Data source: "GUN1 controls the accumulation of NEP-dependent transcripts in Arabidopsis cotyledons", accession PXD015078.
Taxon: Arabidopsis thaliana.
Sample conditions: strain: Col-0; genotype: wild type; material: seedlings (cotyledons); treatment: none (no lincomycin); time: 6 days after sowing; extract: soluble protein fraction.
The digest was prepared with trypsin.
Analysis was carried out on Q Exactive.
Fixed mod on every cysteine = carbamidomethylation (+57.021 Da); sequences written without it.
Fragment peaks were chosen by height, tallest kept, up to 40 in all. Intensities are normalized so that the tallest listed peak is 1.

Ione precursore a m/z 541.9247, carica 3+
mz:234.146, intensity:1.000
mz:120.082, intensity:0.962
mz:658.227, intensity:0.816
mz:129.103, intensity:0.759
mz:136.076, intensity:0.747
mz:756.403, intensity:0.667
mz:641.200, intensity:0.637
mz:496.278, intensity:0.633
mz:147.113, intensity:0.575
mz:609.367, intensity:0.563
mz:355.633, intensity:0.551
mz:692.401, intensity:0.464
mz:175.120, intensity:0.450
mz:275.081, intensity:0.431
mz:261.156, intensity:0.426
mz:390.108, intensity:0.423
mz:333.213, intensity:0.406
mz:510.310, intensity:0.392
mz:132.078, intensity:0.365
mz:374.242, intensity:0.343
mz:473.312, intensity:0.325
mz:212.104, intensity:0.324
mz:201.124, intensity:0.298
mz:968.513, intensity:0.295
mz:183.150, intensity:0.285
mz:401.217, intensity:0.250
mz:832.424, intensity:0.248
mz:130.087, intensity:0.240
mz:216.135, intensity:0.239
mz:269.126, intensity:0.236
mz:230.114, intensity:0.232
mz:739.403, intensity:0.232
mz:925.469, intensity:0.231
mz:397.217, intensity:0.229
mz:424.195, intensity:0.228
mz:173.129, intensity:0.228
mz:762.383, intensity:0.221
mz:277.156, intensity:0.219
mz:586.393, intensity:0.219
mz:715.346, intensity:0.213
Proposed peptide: NCDPNGPLM(ox)LYVSK
Posterior probability: 0.99
Also possible: -
Monoisotopic mass: 1622.7433 Da; Error: +5.5 ppm; Intensity explained: 57%; Bonds covered: 9 of 13; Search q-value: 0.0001; From protein: Elongation factor 2 (LOS1, Q9ASR1); Position in protein: 369-382; Taxon: Arabidopsis thaliana; Observed mass: 1622.752 Da
Peak identities: y1-H2O (129.103), y1-NH3 (130.087), imm(Y) (136.076), y1 (147.113), internal PN (212.104), y2-H2O (216.135), y2 (234.146), internal PNG (269.126), b2 (275.081), internal LY (277.156), y3 (333.213), b3 (390.108), y4 (496.278), y5 (609.367), b6-NH3 (641.200), b6 (658.227), y6-CH4SO (692.401), y6 (756.403)